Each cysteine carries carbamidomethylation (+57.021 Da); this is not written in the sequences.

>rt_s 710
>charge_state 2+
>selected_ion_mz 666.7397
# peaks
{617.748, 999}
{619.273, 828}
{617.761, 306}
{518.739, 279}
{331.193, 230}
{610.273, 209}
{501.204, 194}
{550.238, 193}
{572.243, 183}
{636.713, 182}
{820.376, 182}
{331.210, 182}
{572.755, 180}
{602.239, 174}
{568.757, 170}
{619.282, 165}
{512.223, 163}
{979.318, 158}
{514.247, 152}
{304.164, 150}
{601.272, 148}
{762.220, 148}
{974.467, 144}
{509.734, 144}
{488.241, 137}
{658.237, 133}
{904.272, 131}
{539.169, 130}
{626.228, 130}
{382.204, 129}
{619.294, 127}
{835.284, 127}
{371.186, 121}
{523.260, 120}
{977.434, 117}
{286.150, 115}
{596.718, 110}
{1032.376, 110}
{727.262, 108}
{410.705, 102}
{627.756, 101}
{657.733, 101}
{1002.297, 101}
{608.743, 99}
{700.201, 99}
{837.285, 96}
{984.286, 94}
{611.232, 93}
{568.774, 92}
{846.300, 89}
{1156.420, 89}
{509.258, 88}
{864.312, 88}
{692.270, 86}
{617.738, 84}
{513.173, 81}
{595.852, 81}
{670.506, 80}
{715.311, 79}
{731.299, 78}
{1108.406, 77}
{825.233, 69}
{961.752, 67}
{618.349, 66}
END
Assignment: AALDHS[Phospho]CS[Phospho]PSK
Confidence in the match: 40%
Competing matches: AALDHSCS[Phospho]PS[Phospho]K (prob. 35%); AALDHS[Phospho]CSPS[Phospho]K (prob. 25%)
Same sequence; the site is what is uncertain.
Species: Homo sapiens
Neutral mass: 1331.465 Da
Peaks accounted for (top candidate):
| m/z | ion |
|---|---|
| 331.193 | y3 |
| 371.186 | b4 |
| 539.169 | y8^2 |
| 617.748 | parent-98^2 |
| 657.733 | parent-18^2 |
| 658.237 | y5 |
| 727.262 | y6-98 |
| 825.233 | y6 |
| 835.284 | b7 |
| 864.312 | y7-98 |
| 979.318 | y8-98 |
| 984.286 | b8-18 |
| 1002.297 | b8 |

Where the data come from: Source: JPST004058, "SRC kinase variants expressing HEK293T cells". Taxon: Homo sapiens. Enzyme: trypsin.